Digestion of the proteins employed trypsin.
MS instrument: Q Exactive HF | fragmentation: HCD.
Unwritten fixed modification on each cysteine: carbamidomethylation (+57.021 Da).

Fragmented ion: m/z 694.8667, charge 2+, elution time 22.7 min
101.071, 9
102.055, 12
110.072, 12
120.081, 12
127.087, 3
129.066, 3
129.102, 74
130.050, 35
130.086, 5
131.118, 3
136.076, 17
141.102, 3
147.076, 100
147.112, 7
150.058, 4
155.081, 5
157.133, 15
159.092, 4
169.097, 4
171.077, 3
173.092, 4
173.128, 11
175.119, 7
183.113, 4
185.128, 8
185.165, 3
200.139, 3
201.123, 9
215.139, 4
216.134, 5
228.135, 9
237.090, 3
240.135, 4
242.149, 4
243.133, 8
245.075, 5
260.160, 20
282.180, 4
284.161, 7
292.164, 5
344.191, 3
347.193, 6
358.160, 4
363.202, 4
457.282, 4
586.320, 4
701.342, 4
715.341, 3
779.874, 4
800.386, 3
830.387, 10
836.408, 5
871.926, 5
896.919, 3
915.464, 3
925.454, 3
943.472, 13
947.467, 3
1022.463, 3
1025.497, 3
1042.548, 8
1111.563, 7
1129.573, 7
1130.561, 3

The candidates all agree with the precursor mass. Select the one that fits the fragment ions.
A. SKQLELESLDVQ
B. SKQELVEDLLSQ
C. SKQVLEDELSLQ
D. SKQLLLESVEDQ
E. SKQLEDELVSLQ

E (SKQLEDELVSLQ). The counts of b and y ions that match are 6 for A, 6 for B, 7 for C, 4 for D and 12 for E.

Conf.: 0.99
What each peak is:
- 147.076: y1
- 260.160: y2
- 347.193: y3
- 216.134: b2
- 344.191: b3
- 457.282: b4
- 586.320: b5
- 701.342: b6
- 830.387: b7
- 943.472: b8
- 1042.548: b9
- 1129.573: b10
- 129.066: y1-H2O
- 130.050: y1-NH3
- 242.149: y2-H2O
- 243.133: y2-NH3
- 925.454: b8-H2O
- 1111.563: b10-H2O
- 173.128: int(SL-CO)
- 183.113: int(SL-H2O)
- 201.123: int(SL)
- 245.075: int(ED)
- 358.160: int(LED)
- 101.071: imm Q
- 102.055: imm E